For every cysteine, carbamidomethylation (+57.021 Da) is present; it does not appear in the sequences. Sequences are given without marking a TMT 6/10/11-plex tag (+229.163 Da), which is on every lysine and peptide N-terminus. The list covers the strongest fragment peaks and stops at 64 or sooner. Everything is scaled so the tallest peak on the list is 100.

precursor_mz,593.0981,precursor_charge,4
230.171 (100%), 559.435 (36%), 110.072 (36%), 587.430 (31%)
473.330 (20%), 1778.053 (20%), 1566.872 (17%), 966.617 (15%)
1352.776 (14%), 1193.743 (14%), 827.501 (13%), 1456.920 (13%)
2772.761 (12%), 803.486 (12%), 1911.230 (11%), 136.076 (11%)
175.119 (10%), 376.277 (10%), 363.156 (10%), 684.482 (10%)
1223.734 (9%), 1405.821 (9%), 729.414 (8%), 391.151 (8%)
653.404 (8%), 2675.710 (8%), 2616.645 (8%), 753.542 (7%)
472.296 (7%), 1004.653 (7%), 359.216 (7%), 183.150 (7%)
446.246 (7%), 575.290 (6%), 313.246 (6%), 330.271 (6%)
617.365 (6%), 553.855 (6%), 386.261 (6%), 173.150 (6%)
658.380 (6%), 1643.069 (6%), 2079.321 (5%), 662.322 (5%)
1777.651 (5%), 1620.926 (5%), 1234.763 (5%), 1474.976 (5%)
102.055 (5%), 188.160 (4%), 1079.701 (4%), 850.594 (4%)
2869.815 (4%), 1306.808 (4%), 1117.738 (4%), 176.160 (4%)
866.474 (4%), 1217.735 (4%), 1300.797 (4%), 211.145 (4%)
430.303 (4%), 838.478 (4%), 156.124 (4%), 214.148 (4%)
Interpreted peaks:
immonium E	102.055
immonium H	110.072
y1	175.119
whole tag	230.171
a1	559.435
b1	587.430
y5	617.365
y7	827.501
b4	966.617
b5	1079.701
b6	1193.743
b8	1405.821
First choice: KHLEINPDHPIVETLR (prob. 99%)
Mods: only the fixed ones
Elemental formula: C101[13C]8H179N27[15N]2O29
Monoisotopic mass: 2368.3633 Da
Precursor error: +0.0 ppm
Matched intensity: 42%
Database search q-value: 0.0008
Neutral mass: 2368.363 Da
Stretches of unproven order: H2-E4, P7-D8, P10-I11, V12-L15

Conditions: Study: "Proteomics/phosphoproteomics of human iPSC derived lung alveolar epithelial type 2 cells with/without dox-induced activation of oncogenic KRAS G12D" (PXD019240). The sample was prepared from Homo sapiens. The sample: strain: iPSC line with NKX2-1 GFP and SFTPC tdTomato reporters; material: iPSC-derived alveolar epithelial type 2 cells; genotype: doxycycline-inducible KRAS G12D in AAVS1; extract: whole proteome; tmt mix: doxycycline vs vehicle. The enzyme used for digestion was trypsin. Mass spectrometer: Q Exactive HF-X. Multiply charged fragments may be listed at their singly charged m/z, since the data were charge-deconvoluted.